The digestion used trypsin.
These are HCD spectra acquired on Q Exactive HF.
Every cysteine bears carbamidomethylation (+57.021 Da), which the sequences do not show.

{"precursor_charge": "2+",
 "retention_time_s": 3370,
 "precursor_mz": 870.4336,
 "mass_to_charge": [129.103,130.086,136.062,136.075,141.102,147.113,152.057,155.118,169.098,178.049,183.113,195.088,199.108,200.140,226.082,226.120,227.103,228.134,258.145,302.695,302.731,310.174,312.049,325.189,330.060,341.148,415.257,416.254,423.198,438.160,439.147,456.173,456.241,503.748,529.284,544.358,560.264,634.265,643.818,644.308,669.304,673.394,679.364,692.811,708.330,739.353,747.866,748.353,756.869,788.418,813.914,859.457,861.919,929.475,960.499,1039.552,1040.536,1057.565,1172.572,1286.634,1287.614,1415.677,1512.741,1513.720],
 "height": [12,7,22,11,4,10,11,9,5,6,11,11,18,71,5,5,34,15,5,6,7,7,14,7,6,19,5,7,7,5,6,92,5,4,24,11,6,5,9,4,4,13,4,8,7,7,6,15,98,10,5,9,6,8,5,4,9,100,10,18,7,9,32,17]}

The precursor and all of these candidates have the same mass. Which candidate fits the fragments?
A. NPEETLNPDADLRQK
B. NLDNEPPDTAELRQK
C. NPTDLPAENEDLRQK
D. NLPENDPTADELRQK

The peptide is NLPENDPTADELRQK (D).

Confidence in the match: 99%
Fragment assignments:
129.103 → y1-H2O
130.086 → y1-NH3
147.113 → y1
199.108 → int. PT
200.140 → a2
227.103 → int. PE
228.134 → b2
258.145 → y2-NH3
325.189 → b3
341.148 → int. PEN
456.173 → int. PEND
529.284 → y9²⁺
544.358 → y4
643.818 → y11²⁺
673.394 → y5
708.330 → y12²⁺
747.866 → y13-H2O²⁺
748.353 → y13-NH3²⁺
756.869 → y13²⁺
788.418 → y6
859.457 → y7
861.919 → prec-NH3²⁺
960.499 → y8
1039.552 → y9-H2O
1040.536 → y9-NH3
1057.565 → y9
1172.572 → y10
1286.634 → y11
1415.677 → y12
1512.741 → y13